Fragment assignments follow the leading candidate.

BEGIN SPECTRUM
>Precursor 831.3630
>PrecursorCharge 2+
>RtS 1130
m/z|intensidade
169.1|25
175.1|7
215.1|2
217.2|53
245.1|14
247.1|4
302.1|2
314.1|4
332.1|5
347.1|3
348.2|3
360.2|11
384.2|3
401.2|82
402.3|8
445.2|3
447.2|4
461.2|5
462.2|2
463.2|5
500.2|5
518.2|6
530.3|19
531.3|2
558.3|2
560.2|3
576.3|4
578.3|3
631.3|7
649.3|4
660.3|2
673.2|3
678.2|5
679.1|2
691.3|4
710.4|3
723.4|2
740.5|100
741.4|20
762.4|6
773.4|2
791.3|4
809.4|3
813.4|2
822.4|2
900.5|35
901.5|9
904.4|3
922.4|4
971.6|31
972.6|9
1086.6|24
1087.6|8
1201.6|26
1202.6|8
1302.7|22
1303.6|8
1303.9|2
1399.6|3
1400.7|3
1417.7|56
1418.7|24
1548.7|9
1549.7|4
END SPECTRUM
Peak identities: 175.1 y1 +R, 401.2 y3 +PE, 530.3 y4 +E, 740.5 y6 +PL, 900.5 y7 +C(cam), 971.6 y8 +A, 1086.6 y9 +D, 1201.6 y10 +D, 1302.7 y11 +T, 1417.7 y12 +D, 1548.7 y13 +M, 245.1 b2 +IM, 360.2 b3 +D, 461.2 b4 +T, 576.3 b5 +D, 691.3 b6 +D, 762.4 b7 +A, 922.4 b8 +C(cam), 384.2 y3-NH3, 723.4 y6-NH3, 1399.6 y12-H2O, 558.3 b5-H2O, 673.2 b6-H2O, 904.4 b8-H2O, 217.2 a2, 822.4 p-H2O(2+), 402.3 y3 13C, 531.3 y4 13C, 741.4 y6 13C, 901.5 y7 13C, 972.6 y8 13C, 1087.6 y9 13C, 1202.6 y10 13C, 1303.6 y11 13C, 1418.7 y12 13C, 1549.7 y13 13C
Peptide matches:
1. IMDTDDAC(cam)PLEPER (almost certain)
Chemical formula: C67H108N18O27S2 | Precursor mass error: +2.5 ppm | Protein match: AAA ATPase containing von Willebrand factor type A (VWA) domain (Nmar_1528, A9A4X0) | Location: 255-268 | Taxon: Nitrosopumilus maritimus

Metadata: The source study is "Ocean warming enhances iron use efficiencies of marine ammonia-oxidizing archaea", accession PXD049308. Sample source (organism): Nitrosopumilus maritimus SCM1. The digest was prepared with trypsin. Measured on Orbitrap Fusion. Fragment tolerance: 0.5 m/z.